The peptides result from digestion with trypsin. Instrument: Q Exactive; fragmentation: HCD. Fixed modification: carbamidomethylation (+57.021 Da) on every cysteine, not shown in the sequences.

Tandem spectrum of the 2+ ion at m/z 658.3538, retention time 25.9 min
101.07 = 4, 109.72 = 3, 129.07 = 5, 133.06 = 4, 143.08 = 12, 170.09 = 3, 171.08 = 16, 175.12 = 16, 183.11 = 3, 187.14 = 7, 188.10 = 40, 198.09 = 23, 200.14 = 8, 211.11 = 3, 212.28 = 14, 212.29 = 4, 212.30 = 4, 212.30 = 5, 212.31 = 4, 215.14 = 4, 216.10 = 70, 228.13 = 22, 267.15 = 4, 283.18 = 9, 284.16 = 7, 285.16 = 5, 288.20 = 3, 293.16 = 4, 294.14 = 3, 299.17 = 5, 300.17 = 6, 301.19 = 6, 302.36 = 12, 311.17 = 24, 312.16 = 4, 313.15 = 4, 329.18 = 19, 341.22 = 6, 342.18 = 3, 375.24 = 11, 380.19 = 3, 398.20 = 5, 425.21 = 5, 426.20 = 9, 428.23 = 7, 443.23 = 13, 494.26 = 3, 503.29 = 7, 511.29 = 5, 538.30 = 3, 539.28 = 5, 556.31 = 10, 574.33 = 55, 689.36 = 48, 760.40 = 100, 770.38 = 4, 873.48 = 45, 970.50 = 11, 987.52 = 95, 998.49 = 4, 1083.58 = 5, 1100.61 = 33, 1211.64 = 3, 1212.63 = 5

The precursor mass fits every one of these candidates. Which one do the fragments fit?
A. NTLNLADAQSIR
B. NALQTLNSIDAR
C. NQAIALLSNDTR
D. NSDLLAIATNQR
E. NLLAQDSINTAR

NTLNLADAQSIR (A).

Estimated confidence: 99%
Fragment annotation: 760.40 (y(7)), 987.52 (y(9)), 216.10 (b(2)), 574.33 (y(5)), 689.36 (y(6)), 873.48 (y(8)), 188.10 (a(2)), 1100.61 (y(10)), 311.17 (b(3)-18), 198.09 (b(2)-18), 228.13 (int LN), 329.18 (b(3)), 175.12 (y(1)), 443.23 (b(4)), 375.24 (y(3)), 970.50 (y(9)-17), 556.31 (b(5)), 426.20 (b(4)-17), 200.14 (int LN-28), 187.14 (int TL-28), 503.29 (y(4)), 341.22 (int LNL), 301.19 (a(3)), 1083.58 (y(10)-17), 425.21 (b(4)-18), 299.17 (int NLA), 539.28 (b(5)-17), 312.16 (b(3)-17), 101.07 (Imm-Q), 215.14 (int TL), 288.20 (y(2)), 494.26 (y(9)(2+)), 538.30 (b(5)-18)